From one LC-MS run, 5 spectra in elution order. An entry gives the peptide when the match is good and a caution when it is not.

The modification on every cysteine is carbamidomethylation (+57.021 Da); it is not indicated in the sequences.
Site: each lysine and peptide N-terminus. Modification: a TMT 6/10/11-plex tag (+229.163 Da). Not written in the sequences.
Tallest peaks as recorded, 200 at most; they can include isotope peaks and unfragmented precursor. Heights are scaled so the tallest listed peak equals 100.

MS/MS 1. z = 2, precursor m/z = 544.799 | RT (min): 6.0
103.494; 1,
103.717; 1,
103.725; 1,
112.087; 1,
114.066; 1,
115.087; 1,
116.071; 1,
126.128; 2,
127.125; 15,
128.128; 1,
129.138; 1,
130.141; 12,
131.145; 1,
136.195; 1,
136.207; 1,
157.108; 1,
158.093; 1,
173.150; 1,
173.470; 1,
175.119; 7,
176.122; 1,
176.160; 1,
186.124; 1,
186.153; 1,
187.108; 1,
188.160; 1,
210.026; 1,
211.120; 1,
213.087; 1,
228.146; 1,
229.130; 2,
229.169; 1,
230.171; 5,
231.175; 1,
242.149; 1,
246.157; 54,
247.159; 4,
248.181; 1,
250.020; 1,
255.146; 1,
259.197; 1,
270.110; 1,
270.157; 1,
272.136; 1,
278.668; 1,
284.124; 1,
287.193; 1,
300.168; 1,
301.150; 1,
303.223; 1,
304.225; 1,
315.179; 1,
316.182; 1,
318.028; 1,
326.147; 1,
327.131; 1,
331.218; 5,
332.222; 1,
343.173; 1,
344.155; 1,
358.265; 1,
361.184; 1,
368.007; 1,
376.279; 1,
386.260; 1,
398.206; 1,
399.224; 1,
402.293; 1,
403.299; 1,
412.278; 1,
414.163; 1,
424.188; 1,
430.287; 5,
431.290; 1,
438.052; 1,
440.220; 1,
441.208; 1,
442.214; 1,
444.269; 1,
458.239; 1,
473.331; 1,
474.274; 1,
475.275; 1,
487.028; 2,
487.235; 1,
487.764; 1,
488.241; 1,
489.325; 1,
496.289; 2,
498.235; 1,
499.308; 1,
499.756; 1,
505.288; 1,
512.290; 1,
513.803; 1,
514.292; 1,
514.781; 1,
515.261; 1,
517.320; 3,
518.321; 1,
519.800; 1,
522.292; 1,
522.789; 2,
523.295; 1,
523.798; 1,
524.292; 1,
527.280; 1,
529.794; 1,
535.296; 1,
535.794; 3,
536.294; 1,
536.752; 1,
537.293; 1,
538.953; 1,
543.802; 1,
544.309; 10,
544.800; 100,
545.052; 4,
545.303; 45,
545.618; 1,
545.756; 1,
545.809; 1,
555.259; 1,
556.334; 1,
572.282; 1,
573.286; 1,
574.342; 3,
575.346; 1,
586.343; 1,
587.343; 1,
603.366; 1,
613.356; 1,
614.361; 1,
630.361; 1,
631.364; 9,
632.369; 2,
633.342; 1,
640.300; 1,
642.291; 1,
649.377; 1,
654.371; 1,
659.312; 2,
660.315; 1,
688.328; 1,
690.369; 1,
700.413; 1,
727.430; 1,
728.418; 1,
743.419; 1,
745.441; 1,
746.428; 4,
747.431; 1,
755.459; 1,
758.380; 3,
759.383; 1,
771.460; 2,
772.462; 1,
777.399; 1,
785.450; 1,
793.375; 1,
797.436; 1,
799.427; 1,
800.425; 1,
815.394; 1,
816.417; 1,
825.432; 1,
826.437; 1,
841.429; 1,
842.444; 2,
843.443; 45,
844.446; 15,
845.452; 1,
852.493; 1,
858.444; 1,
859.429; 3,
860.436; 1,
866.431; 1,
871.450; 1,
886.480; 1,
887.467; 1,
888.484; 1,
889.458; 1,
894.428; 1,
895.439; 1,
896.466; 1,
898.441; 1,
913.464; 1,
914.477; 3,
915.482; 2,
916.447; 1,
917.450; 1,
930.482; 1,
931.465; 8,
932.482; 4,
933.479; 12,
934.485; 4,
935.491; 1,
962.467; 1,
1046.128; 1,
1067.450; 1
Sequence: not identified
Precursor neutral mass: 1087.583 Da

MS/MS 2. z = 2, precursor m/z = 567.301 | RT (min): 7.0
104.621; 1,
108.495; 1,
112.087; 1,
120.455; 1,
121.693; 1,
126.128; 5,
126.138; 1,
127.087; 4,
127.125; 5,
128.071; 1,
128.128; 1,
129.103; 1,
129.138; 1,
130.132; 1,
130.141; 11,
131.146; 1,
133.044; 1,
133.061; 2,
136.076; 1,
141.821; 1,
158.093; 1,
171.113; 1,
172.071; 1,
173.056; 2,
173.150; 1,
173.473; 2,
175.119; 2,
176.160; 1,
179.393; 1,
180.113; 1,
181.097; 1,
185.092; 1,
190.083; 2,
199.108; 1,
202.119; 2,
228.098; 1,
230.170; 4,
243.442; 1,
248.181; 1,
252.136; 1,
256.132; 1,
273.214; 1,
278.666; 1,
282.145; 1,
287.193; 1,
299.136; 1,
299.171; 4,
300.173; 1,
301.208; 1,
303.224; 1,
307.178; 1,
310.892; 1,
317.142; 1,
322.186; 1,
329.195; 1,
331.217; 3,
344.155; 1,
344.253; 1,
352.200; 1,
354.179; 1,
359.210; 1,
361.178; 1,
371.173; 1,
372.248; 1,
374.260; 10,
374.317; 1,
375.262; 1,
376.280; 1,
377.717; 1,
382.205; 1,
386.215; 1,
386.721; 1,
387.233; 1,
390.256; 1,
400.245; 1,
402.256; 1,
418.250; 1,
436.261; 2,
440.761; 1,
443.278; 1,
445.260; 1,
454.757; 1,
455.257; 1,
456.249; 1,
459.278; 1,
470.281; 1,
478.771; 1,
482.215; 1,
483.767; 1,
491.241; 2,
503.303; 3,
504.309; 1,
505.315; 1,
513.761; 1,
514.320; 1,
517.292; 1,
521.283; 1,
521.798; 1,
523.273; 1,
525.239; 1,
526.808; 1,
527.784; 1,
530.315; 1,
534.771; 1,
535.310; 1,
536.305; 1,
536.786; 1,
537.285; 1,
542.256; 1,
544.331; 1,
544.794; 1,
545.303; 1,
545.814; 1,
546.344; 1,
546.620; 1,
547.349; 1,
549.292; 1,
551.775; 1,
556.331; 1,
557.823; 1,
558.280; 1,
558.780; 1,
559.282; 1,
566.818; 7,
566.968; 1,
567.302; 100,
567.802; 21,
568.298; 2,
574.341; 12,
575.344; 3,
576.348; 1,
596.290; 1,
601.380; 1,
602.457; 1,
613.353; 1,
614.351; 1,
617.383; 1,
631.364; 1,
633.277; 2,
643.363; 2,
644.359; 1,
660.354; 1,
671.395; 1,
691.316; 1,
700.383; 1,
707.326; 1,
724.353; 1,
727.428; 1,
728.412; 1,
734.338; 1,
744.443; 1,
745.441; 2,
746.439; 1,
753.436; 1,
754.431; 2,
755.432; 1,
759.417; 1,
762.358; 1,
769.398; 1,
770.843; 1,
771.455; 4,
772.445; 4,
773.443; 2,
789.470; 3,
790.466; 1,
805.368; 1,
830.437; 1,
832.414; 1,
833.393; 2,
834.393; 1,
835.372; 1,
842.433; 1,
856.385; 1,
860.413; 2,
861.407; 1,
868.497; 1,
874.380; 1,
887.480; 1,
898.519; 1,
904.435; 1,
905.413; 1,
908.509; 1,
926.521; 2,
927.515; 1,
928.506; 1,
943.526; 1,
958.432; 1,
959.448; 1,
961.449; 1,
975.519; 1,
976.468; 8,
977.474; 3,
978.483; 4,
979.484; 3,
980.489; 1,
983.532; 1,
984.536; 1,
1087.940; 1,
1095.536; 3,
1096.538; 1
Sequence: AAAAEGCVR
P(correct): 90%
Alternative assignments: -
Precursor neutral mass: 1132.587 Da
Fragment matches: 112.087 = imm. R-NH3, 126.128 = reporter ion, 127.125 = reporter ion, 128.128 = reporter ion, 129.138 = reporter ion, 130.132 = reporter ion, 130.141 = reporter ion, 131.146 = reporter ion, 133.044 = imm. C(cam), 158.093 = y1-NH3, 175.119 = y1, 230.170 = tag ion, 273.214 = a1, 301.208 = b1, 344.253 = a2, 372.248 = b2, 443.278 = b3, 491.241 = y4, 514.320 = b4, 567.302 = precursor++, 567.802 = precursor++ M+1, 568.298 = precursor++ M+2, 643.363 = b5, 691.316 = y6, 700.383 = b6, 762.358 = y7, 832.414 = a7, 833.393 = y8, 834.393 = y8 M+1, 860.413 = b7

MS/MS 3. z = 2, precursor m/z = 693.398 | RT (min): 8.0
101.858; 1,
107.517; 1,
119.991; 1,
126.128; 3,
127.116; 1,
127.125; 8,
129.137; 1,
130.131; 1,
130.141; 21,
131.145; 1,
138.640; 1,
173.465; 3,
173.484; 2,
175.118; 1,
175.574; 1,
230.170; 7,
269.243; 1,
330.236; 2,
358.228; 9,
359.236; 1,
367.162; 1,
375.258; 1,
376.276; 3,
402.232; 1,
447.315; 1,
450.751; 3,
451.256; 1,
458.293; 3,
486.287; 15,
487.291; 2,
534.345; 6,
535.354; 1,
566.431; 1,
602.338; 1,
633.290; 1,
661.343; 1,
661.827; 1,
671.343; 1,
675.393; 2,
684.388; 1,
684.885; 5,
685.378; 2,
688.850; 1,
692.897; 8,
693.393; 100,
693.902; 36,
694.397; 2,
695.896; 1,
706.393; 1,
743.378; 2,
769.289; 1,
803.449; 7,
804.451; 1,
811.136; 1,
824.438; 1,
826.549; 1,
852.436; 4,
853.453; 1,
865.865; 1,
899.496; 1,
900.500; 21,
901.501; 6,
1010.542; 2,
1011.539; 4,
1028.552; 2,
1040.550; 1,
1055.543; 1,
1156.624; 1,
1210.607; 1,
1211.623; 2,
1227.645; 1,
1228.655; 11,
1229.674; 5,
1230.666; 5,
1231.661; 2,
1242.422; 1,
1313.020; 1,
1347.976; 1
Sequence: QQPPGDSAK
P(correct): 75%
Alternative assignments: -
Precursor neutral mass: 1384.781 Da
Fragment matches: 126.128 = reporter ion, 127.125 = reporter ion, 129.137 = reporter ion, 130.131 = reporter ion, 130.141 = reporter ion, 131.145 = reporter ion, 230.170 = tag ion, 330.236 = a1, 358.228 = b1, 367.162 = int(PPGD), 376.276 = y1, 402.232 = y6++, 447.315 = y2, 450.751 = y7++, 451.256 = y7++ M+1, 458.293 = a2, 486.287 = b2, 487.291 = b2 M+1, 534.345 = y3, 684.388 = precursor-H2O++, 684.885 = precursor-NH3++, 693.393 = precursor++, 706.393 = y5, 803.449 = y6, 804.451 = y6 M+1, 852.436 = b6, 900.500 = y7, 901.501 = y7 M+1, 1010.542 = y8-H2O, 1011.539 = y8-NH3, 1028.552 = y8

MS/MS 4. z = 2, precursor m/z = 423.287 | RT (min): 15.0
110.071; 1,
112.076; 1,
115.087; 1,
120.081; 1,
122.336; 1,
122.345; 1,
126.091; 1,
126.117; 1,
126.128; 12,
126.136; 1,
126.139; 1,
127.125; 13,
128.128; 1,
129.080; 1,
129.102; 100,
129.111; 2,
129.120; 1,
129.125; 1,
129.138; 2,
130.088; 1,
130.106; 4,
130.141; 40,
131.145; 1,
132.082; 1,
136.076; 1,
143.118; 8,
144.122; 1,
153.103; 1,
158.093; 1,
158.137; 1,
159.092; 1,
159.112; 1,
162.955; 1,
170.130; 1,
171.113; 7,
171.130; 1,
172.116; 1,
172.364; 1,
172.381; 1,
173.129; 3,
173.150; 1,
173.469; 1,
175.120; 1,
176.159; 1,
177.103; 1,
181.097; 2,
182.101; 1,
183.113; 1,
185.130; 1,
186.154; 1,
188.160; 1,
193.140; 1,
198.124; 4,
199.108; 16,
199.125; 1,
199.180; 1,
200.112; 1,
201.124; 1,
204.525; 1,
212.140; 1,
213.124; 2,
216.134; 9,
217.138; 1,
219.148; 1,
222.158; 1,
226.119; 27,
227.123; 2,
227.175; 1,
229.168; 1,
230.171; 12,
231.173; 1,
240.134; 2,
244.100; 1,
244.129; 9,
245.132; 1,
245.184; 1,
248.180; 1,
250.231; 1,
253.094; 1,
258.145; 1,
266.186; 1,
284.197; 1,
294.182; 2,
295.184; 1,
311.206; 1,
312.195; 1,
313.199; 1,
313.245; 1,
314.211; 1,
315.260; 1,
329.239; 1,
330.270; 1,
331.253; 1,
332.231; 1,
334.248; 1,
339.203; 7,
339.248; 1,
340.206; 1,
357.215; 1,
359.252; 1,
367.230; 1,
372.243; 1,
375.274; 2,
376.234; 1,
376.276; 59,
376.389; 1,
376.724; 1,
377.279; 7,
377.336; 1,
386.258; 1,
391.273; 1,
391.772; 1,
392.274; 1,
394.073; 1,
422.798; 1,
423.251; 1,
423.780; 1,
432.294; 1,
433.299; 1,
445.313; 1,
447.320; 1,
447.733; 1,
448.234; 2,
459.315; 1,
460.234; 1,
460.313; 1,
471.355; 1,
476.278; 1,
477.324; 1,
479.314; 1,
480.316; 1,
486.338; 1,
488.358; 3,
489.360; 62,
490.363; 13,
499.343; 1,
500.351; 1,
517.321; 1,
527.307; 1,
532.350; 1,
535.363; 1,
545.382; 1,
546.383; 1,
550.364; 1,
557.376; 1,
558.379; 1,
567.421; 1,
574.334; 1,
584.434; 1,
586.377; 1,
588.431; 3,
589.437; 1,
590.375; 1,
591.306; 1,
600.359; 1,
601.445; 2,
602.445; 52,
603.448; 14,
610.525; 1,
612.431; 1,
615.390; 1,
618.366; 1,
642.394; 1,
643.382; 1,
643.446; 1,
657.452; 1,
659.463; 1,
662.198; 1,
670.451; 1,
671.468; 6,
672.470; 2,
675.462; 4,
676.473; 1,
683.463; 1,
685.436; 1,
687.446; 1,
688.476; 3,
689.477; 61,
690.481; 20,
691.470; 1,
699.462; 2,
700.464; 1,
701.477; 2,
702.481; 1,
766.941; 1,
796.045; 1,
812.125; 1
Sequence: unassigned
Precursor neutral mass: 844.559 Da

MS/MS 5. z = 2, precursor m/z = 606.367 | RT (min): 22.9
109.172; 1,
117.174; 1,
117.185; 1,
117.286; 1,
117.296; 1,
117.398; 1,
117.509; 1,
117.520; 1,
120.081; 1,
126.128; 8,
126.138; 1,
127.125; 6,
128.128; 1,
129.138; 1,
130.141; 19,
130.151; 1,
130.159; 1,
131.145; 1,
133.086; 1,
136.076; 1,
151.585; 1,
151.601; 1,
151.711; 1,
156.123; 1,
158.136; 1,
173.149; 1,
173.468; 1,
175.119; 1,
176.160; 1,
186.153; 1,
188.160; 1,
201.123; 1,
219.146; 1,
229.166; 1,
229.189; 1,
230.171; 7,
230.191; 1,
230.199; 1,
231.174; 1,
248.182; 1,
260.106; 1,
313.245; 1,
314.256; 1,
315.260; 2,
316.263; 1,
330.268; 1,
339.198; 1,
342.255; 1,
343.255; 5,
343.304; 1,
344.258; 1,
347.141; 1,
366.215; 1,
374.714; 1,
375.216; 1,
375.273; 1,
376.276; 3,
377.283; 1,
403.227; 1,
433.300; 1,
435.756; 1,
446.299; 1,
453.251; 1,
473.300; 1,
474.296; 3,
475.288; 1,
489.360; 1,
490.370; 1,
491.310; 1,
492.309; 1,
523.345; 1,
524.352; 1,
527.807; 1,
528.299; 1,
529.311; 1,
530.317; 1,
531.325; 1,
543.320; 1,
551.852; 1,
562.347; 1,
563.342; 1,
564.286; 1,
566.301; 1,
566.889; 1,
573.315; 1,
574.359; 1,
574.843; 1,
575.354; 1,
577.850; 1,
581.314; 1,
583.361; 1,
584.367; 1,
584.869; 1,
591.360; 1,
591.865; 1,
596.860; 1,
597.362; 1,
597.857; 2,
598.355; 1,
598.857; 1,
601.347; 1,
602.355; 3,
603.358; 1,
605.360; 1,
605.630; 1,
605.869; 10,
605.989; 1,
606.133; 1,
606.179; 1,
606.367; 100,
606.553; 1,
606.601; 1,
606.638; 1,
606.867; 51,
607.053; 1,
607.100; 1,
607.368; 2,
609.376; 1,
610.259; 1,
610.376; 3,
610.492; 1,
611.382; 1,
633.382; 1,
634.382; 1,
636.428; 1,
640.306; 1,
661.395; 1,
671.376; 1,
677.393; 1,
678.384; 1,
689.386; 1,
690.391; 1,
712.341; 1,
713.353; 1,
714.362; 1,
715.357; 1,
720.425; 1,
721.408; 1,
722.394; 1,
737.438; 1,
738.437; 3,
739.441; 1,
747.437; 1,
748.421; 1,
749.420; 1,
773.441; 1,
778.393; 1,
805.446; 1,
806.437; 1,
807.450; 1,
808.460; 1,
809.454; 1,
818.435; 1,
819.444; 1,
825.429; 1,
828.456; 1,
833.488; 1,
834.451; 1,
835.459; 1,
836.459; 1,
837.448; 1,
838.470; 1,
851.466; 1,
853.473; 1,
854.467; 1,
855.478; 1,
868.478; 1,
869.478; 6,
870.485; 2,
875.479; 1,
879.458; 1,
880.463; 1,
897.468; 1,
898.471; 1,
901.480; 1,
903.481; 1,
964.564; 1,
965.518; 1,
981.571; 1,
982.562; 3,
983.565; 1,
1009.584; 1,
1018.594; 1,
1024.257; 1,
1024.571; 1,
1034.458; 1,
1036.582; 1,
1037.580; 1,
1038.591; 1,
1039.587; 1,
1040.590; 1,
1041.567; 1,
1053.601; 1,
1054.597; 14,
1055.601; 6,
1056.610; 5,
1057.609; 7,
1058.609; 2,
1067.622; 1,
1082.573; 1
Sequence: LMGASFK
P(correct): 35%
Alternative assignments: -
Precursor neutral mass: 1210.719 Da
Fragment matches: 120.081 = imm. F, 126.128 = reporter ion, 127.125 = reporter ion, 128.128 = reporter ion, 129.138 = reporter ion, 130.141 = reporter ion, 131.145 = reporter ion, 230.171 = tag ion, 231.174 = tag ion M+1, 260.106 = int(MGA), 315.260 = a1, 316.263 = a1 M+1, 343.255 = b1, 344.258 = b1 M+1, 347.141 = int(MGAS), 376.276 = y1, 377.283 = y1 M+1, 446.299 = a2, 474.296 = b2, 523.345 = y2, 524.352 = y2 M+1, 574.359 = a4, 597.362 = precursor-H2O++, 597.857 = precursor-NH3++, 598.355 = precursor-NH3++ M+1, 598.857 = precursor-NH3++ M+2, 602.355 = b4, 603.358 = b4 M+1, 606.367 = precursor++, 610.376 = y3, 611.382 = y3 M+1, 661.395 = a5, 671.376 = b5-H2O, 689.386 = b5, 690.391 = b5 M+1, 720.425 = y5-H2O, 721.408 = y5-NH3, 738.437 = y5, 739.441 = y5 M+1, 808.460 = a6, 836.459 = b6, 851.466 = y6-H2O, 869.478 = y6, 870.485 = y6 M+1

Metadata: Sample species: Chlamydomonas reinhardtii. The sample: material: extracellular vesicles from culture medium. Peptides were produced with trypsin as the protease. Precursors were fragmented using HCD; instrument: Orbitrap Fusion.